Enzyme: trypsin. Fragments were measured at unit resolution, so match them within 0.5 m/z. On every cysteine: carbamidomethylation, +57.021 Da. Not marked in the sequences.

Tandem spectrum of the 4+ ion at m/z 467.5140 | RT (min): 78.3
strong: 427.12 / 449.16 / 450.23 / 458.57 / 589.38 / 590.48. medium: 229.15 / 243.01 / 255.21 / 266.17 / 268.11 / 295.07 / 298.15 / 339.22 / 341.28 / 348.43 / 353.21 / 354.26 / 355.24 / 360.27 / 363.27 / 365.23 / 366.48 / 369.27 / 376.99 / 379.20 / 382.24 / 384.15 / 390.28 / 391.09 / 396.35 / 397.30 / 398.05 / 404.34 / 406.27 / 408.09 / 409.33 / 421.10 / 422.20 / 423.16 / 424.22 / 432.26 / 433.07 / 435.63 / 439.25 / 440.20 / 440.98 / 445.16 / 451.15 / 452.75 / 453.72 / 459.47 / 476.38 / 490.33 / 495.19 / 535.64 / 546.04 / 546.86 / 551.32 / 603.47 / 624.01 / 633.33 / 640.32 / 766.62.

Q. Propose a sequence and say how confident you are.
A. KLTFLYLANDVIQNSK, probability 99%

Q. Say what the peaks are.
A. 348.43: y3, 476.38: y4, 589.38: y5, 551.32: y10++, 490.33: b4, 603.47: b5, 766.62: b6, 590.48: b10++